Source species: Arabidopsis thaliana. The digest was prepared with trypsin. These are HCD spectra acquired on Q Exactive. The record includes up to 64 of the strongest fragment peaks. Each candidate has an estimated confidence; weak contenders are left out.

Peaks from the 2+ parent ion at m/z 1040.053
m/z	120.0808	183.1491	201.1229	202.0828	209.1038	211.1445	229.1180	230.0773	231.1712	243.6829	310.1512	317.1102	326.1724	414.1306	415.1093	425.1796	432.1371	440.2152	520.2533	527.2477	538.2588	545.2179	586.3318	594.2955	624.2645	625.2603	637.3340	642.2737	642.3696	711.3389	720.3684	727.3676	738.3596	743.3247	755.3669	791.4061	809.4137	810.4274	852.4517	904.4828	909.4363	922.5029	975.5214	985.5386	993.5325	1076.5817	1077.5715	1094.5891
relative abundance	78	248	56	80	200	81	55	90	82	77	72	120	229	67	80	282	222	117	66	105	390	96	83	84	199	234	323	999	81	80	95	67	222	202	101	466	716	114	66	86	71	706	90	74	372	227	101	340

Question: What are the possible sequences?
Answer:
1) AHTDIVTAIATPIDNSDIIV (high, 99%)

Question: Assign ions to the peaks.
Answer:
183.15 internal PI-CO
201.12 internal VT
202.08 internal NS
209.10 b2
211.14 internal PI
229.12 internal DI
230.08 internal DN
231.17 y2
310.15 b3
317.11 internal DNS
326.17 internal PID
425.18 b4
432.14 internal DNSD
440.22 internal PIDN
520.25 b5-H2O
527.25 internal PIDNS
538.26 b5
637.33 b6
642.27 internal PIDNSD
720.37 b7-H2O
791.41 b8-H2O
809.41 b8
904.48 b9-H2O
922.50 b9
975.52 b10-H2O
993.53 b10
1076.58 b11-H2O
1094.59 b11

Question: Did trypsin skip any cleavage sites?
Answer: Count: 0.

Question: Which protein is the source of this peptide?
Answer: Small ribosomal subunit protein RACK1x (RACK1C, Q9LV28), residues 13 to 32; the same sequence is also encoded elsewhere (other genes: 2).

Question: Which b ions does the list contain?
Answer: b2, b3, b4, b5, b6, b8, b9, b10 and b11.

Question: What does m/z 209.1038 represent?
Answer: Ion b2 is the peak at m/z 209.1038: the first 2 residues (AH), charge 1+.